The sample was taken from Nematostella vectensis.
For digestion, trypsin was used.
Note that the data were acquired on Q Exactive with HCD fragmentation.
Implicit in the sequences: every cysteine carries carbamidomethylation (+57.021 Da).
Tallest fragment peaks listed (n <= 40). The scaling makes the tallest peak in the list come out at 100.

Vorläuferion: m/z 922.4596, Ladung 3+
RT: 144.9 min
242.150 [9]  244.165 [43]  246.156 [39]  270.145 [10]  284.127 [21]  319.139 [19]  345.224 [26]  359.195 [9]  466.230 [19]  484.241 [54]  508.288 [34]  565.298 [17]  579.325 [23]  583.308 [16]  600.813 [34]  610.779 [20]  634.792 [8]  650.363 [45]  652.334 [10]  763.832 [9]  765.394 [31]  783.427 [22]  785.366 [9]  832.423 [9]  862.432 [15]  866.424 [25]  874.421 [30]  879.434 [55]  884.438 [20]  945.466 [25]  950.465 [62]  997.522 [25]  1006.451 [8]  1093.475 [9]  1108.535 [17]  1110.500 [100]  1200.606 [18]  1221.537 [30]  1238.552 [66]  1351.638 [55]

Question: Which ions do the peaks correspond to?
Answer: 246.156 [y2], 345.224 [y3], 508.288 [y4], 579.325 [y5], 650.363 [y6], 765.394 [y7], 879.434 [y8], 950.465 [y9], 1110.500 [y10], 1238.552 [y11], 1351.638 [y12], 484.241 [b5], 583.308 [b6], 785.366 [b8], 884.438 [b9], 997.522 [b10], 1093.475 [y10-NH3], 1221.537 [y11-NH3], 610.779 [y11-H2O^2], 466.230 [b5-H2O], 565.298 [b6-H2O], 866.424 [b9-H2O], 242.150 [int LQ], 270.145 [int PAT], 284.127 [int DPA], 319.139 [int FGN]

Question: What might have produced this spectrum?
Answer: VDPATVDSVIFGNVLQCANDAAYVAR, probability 99%

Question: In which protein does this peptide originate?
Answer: Uncharacterized protein (NEMVEDRAFT_v1g188937, A7SEN0), residues 46 to 71.

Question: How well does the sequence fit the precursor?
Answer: The mass error is +2.9 ppm, as the calculated m/z is 922.4570.

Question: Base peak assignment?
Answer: That's y10 at m/z 1110.500, in other words the last 10 residues (CANDAAYVAR), charge 1+.